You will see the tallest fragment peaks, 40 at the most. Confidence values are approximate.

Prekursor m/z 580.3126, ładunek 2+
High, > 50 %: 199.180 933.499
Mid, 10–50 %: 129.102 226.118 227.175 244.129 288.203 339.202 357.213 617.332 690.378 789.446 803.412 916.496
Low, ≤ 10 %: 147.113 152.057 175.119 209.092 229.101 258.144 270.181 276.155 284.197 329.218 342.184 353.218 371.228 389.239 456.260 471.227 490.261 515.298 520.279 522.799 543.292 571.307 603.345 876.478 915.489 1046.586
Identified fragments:
- y1 +K, 147.113
- y2 +E, 276.155
- y3 +L, 389.239
- y4 +M, 520.279
- y5 +P, 617.332
- y6 +W, 803.412
- y7 +L, 916.496
- y8^2 +K, 522.799
- b2 +DK, 244.129
- b3 +L, 357.213
- b4 +W, 543.292
- y1-18, 129.102
- y2-18, 258.144
- y3-18, 371.228
- b2-18, 226.118
- b3-18, 339.202
- a3, 329.218
- a4, 515.298
- precursor-18^2, 571.307
- int(PML), 342.184
- int(PMLE), 471.227
Candidate: DKLWPMLEK
Confidence: very strong
Mods: none | Formula: C54H86N12O14S | Theoretical neutral mass: 1158.6107 Da | Error: -0.1 ppm | Explained intensity: 44% | Bond coverage: 8 of 8 | From protein: Elongation factor Tu, chloroplastic (CHLRE_12g516200v5, A8JHX9) | Position in protein: 292-300 | Taxon: Chlamydomonas reinhardtii

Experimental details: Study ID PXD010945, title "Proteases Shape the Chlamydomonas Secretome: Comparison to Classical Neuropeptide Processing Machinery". Source species: Chlamydomonas reinhardtii. Conditions of this sample: material: soluble secretome of mating gametes; extract: SDS-PAGE gel slice, tryptic digest. Cleavage enzyme: trypsin. Acquisition was done on Orbitrap Fusion.